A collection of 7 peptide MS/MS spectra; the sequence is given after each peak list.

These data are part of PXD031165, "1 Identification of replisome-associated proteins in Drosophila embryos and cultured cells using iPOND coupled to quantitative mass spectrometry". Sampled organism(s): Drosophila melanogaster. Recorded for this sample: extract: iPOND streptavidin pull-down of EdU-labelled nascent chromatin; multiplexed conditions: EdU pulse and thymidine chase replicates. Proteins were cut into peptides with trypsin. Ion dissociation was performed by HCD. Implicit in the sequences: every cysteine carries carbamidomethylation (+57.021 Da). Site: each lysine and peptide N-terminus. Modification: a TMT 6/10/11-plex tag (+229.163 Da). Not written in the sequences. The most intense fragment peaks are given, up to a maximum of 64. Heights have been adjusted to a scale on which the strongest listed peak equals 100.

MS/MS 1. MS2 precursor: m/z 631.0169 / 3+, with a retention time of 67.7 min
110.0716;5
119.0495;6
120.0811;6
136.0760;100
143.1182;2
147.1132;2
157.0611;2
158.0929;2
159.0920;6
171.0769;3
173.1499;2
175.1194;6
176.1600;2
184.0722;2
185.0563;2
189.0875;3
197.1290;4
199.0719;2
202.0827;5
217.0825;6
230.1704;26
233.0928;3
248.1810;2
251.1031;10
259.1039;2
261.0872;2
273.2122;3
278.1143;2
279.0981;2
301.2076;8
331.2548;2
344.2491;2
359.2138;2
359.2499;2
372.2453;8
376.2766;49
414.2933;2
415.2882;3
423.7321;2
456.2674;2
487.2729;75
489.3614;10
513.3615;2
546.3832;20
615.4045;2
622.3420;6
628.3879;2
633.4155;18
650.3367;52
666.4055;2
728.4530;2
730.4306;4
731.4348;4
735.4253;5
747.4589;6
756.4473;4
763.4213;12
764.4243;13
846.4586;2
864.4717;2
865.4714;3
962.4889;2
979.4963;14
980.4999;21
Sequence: ALVDGAWVDSSNAK (high)
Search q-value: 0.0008; Protein: Succinate-semialdehyde dehydrogenase (Ssadh, Q9VBP6); Location: 31-44
Fragment assignments:
ion	m/z
y1	376.2766
y5	735.4253
b1	301.2076
b2	414.2933
b3	513.3615
b4	628.3879
b6	756.4473
y1-NH3	359.2499
a1	273.2122
a6	728.4530
imm(W)	159.0920
whole tag	230.1704

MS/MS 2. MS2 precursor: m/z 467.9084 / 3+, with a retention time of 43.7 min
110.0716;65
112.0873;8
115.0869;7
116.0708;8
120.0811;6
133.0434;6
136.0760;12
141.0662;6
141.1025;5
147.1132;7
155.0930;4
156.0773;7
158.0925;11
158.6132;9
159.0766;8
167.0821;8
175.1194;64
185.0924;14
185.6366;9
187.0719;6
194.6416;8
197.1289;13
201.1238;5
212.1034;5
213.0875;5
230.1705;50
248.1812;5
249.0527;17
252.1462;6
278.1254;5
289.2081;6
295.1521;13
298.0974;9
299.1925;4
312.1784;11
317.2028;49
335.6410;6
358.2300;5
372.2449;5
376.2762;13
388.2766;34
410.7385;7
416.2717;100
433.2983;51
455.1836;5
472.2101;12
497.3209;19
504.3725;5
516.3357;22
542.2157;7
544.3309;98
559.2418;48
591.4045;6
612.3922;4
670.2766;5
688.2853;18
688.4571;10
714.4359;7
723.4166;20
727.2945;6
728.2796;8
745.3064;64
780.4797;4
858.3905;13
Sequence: SVQIGESCHR (very high)
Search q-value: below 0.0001
Fragment assignments:
ion	m/z
y1	175.1194
y2	312.1784
y3	472.2101
y4	559.2418
y5	688.2853
y6	745.3064
y7	858.3905
b1	317.2028
b2	416.2717
b3	544.3309
b5	714.4359
y1-NH3	158.0925
y2-NH3	295.1521
y3-NH3	455.1836
y4-NH3	542.2157
y5-H2O	670.2766
y5-H2O(2+)	335.6410
y6-H2O	727.2945
y6-NH3	728.2796
a1	289.2081
a2	388.2766
a3	516.3357
GE-CO internal	159.0766
GE internal	187.0719
CH internal	298.0974
imm(H)	110.0716
imm(R-NH3)	112.0873
imm(C(cam))	133.0434
whole tag	230.1705

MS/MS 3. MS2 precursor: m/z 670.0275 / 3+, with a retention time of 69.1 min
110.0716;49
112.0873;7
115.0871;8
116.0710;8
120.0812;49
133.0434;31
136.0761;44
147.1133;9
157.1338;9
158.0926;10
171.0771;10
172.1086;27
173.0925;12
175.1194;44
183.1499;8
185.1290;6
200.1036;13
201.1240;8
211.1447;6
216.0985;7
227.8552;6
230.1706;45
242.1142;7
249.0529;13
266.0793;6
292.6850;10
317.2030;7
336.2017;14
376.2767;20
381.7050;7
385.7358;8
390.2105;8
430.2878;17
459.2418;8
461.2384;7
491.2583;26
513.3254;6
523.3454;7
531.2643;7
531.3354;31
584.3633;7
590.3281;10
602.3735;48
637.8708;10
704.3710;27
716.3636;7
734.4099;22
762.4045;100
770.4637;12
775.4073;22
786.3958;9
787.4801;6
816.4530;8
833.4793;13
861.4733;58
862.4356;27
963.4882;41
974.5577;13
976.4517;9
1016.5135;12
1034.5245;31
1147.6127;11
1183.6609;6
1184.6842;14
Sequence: SITACVLATSANVTSQR (very high)
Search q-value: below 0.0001; Protein: Uncharacterized protein, isoform C (anon-WO0118547.268, A0A0S0WGR0); Location: 91-107
Fragment assignments:
ion	m/z
y1	175.1194
y3	390.2105
y4	491.2583
y5	590.3281
y6	704.3710
y7	775.4073
y8	862.4356
y9	963.4882
y10	1034.5245
y11	1147.6127
b1	317.2030
b2	430.2878
b3	531.3354
b4	602.3735
b5	762.4045
b6	861.4733
b7	974.5577
y1-NH3	158.0926
y10-H2O	1016.5135
b3-H2O	513.3254
b4-H2O	584.3633
a5	734.4099
a6	833.4793
LA-CO internal	157.1338
TA internal	173.0925
LA internal	185.1290
VT internal	201.1240
SQ internal	216.0985
imm(R-NH3)	112.0873
imm(C(cam))	133.0434
whole tag	230.1706

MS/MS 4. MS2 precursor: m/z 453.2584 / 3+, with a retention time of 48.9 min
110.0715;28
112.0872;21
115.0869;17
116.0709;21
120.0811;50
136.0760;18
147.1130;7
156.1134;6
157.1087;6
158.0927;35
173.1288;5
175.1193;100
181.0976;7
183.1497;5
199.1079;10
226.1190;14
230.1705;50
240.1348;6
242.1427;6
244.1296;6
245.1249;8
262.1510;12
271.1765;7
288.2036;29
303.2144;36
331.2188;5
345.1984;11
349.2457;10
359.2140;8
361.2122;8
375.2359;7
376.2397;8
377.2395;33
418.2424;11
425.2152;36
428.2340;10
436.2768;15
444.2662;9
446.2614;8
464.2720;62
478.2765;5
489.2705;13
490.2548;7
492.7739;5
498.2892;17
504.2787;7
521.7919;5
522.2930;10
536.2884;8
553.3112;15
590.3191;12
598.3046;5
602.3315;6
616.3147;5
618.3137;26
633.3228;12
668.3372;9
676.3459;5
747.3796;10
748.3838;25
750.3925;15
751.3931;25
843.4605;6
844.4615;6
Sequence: ERPIEESLR (very high)
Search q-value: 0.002; Protein: Probable glutamine--tRNA ligase (GlnRS, Q9Y105); Location: 380-388
Fragment assignments:
ion	m/z
y1	175.1193
y2	288.2036
y3	375.2359
y4	504.2787
y5	633.3228
y7	843.4605
b1	359.2140
y1-H2O	157.1087
y1-NH3	158.0927
y2-NH3	271.1765
y4-NH3(2+)	244.1296
b2-NH3	498.2892
a1	331.2188
imm(R-NH3)	112.0872
whole tag	230.1705

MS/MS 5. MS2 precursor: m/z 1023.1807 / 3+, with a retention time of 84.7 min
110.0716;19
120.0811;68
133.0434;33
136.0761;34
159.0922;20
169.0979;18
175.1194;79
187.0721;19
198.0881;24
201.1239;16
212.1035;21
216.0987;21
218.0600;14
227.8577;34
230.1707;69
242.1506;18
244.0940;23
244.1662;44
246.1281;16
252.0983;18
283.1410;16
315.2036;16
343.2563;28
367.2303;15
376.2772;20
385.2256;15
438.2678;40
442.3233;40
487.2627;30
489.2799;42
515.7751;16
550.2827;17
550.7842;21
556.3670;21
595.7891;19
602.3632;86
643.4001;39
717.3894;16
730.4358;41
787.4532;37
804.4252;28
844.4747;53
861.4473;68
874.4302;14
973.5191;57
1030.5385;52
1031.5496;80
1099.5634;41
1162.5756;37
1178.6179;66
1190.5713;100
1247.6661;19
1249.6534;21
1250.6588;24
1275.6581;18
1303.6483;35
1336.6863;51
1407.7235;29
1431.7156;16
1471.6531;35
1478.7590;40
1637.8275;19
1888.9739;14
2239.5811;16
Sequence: IVGGSSGGEGCIQSAAASAFGLGSDIGGSIR (very high)
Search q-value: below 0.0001; Protein: LD05247p (Dmel\CG8839, Q7K2E1); Location: 199-229
Fragment assignments:
ion	m/z
y1	175.1194
y5	489.2799
y6	602.3632
y7	717.3894
y8	804.4252
y9	861.4473
y11	1031.5496
y12	1178.6179
y13	1249.6534
y14	1336.6863
y15	1407.7235
y16	1478.7590
b1	343.2563
b2	442.3233
b4	556.3670
b5	643.4001
b6	730.4358
b7	787.4532
b8	844.4747
b9	973.5191
b10	1030.5385
b11	1190.5713
b12	1303.6483
b13	1431.7156
y19-NH3(2+)	874.4302
a11	1162.5756
a12	1275.6581
GE internal	187.0721
QS-H2O internal	198.0881
SI internal	201.1239
QS internal	216.0987
GC internal	218.0600
IQ internal	242.1506
GGE internal	244.0940
imm(F)	120.0811
imm(C(cam))	133.0434
whole tag	230.1707
y13 isotope	1250.6588

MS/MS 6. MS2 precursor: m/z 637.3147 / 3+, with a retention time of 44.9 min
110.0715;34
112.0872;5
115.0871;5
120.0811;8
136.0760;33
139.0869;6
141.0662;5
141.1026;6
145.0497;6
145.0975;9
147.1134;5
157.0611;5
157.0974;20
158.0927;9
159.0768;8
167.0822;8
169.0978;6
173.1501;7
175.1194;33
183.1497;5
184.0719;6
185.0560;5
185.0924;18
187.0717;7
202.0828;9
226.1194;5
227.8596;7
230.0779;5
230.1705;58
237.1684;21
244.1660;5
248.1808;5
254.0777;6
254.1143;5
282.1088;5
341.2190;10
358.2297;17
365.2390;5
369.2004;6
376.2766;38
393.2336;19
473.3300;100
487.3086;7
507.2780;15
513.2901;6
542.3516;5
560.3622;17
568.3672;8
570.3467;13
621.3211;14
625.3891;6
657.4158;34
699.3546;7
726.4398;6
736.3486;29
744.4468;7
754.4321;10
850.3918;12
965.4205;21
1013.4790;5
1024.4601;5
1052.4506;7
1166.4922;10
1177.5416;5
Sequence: YNNDNDSNSPSPK (very high)
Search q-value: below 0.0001; Protein: Rab11 interacting protein, isoform A (Rip11, Q9VWS3); Location: 712-724
Fragment assignments:
ion	m/z
y1	376.2766
y2	473.3300
y2(2+)	237.1684
y3	560.3622
y4	657.4158
y5	744.4468
b1	393.2336
b2	507.2780
b3	621.3211
b4	736.3486
b5	850.3918
b6	965.4205
b7	1052.4506
b8	1166.4922
y3-H2O	542.3516
y5-H2O	726.4398
a1	365.2390
a7	1024.4601
SP-CO internal	157.0974
SP-H2O internal	167.0822
SN-H2O internal	184.0719
SP internal	185.0924
SN internal	202.0828
ND internal	230.0779
imm(Y)	136.0760
whole tag	230.1705

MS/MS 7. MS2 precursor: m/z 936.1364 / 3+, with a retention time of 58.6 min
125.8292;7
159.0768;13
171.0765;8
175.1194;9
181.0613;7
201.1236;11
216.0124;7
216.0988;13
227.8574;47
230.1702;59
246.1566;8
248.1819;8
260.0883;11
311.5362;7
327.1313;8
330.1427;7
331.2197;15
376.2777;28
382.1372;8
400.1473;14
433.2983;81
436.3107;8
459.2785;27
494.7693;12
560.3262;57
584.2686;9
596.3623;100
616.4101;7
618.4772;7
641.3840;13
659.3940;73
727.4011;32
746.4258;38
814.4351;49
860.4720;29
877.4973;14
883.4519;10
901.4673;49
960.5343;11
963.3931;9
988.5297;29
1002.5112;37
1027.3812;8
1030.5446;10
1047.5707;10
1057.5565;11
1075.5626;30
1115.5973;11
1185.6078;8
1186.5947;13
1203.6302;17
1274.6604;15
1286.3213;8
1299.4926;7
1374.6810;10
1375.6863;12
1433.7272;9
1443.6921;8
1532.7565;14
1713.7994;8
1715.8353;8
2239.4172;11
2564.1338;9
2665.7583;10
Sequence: TQTVSNQSQAGTGSDLTSSMYGK (very high)
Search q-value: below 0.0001; Protein: Protein lingerer (lig, Q86S05); Location: 1217-1239
Fragment assignments:
ion	m/z
y1	376.2777
y2	433.2983
y3	596.3623
y4	727.4011
y5	814.4351
y6	901.4673
y7	1002.5112
y8	1115.5973
y11	1374.6810
y13	1532.7565
b1	331.2197
b2	459.2785
b3	560.3262
b4	659.3940
b5	746.4258
b6	860.4720
b7	988.5297
b8	1075.5626
b9	1203.6302
b10	1274.6604
y6-H2O	883.4519
b4-H2O	641.3840
b8-H2O	1057.5565
b9-H2O	1185.6078
b9-NH3	1186.5947
a7	960.5343
a8	1047.5707
GT internal	159.0768
TV internal	201.1236
QS internal	216.0988
GSD internal	260.0883
SNQ internal	330.1427
whole tag	230.1702
y11 isotope	1375.6863